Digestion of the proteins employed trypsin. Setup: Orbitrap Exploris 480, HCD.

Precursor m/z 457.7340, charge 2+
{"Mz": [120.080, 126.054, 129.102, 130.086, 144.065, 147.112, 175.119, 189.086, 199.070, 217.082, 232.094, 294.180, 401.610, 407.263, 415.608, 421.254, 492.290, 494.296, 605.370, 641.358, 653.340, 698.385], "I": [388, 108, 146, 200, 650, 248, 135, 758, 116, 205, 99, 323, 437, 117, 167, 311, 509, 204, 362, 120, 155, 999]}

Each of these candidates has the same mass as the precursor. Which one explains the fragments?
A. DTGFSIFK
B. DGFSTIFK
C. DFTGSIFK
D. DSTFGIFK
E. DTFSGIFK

A
The b and y ions that match come to 7 for A, 3 for B, 4 for C, 3 for D and 5 for E.

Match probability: 0.99
What each peak is: Imm-F at 120.08; y1-H2O at 129.10; y1-NH3 at 130.09; y1 at 147.11; a2 at 189.09; b2-H2O at 199.07; b2 at 217.08; y2 at 294.18; y3 at 407.26; y4 at 494.30; y5 at 641.36; y6 at 698.39